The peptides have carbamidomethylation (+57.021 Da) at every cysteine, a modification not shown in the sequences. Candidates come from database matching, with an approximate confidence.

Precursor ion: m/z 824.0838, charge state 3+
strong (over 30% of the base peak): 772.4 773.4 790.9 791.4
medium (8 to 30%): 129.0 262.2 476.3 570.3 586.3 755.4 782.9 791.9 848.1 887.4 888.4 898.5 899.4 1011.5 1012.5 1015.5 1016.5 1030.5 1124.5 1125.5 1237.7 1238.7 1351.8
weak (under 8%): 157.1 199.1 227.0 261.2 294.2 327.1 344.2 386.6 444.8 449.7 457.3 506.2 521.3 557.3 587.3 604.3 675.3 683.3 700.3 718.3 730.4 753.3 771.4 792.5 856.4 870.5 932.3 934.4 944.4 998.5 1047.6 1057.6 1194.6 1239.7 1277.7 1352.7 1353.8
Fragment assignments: 157.1 y1-18, 262.2 y2, 386.6 y7(2+), 476.3 y4, 586.3 b6, 604.3 y5, 675.3 y6, 683.3 b7-17, 700.3 b7, 755.4 y7-17, 772.4 y7, 773.4 y7+i, 870.5 y8-17, 887.4 y8, 888.4 y8+i, 898.5 b16(2+), 1015.5 y9, 1016.5 y9+i, 1030.5 b10-17, 1047.6 b10, 1194.6 b11
Hits:
1) AKDSALNSFIFNFQDPAQTLSR | confident
Calculated monoisotopic mass: 2469.2288 Da | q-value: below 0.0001 | From protein: Peptidase M16-like (Tery_2774, Q110W7) | Species: Trichodesmium erythraeum

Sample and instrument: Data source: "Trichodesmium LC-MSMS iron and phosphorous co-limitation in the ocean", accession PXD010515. The biological material was derived from Trichodesmium erythraeum IMS101. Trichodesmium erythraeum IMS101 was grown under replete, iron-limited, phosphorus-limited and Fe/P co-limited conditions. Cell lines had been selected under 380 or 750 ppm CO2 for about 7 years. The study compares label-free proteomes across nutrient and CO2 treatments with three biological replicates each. Sample details: strain: IMS101. The proteins had been digested by trypsin. Spectrometer: Orbitrap Fusion. Fragment m/z values are accurate only to about 0.5.